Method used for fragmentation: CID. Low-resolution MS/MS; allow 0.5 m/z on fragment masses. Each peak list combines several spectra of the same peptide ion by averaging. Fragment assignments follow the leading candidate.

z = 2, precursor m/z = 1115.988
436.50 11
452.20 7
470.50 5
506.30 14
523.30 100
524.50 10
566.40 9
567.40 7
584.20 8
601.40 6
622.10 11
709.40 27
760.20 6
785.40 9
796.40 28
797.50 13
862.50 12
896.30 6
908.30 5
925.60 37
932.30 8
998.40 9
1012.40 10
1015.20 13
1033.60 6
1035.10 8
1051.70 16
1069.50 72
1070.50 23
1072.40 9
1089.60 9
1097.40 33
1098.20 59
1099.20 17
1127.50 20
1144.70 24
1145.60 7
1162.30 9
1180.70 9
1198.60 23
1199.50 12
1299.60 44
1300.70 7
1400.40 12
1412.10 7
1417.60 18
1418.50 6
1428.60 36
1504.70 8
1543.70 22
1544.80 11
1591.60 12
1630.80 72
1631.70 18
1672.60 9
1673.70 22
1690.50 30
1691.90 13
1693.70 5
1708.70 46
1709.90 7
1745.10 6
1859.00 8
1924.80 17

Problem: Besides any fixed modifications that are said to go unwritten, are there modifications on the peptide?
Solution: No, there is none to report.

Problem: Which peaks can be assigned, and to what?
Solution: 523.30: y_4; 709.40: y_6; 796.40: y_7; 925.60: y_8; 1012.40: y_9; 1069.50: y_10; 1198.60: y_11; 1299.60: y_12; 1428.60: y_13; 1543.70: y_14; 1630.80: y_15; 601.40: b_6; 932.30: b_9; 1033.60: b_10; 1708.70: b_17; 506.30: y_4-NH3; 908.30: y_8-NH3; 1035.10: y_19-H2O^2+; 584.20: b_6-NH3; 785.40: b_8-H2O; 1417.60: b_14-H2O; 1504.70: b_15-H2O; 1591.60: b_16-H2O; 1924.80: b_19-H2O; 797.50: y_7 13C; 1070.50: y_10 13C; 1199.50: y_11 13C; 1300.70: y_12 13C; 1544.80: y_14 13C; 1631.70: y_15 13C

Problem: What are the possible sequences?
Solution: GSQTNLSDETEGSESSVSFNR
Conf.: confident

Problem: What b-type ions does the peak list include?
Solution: b6, b9, b10 and b17.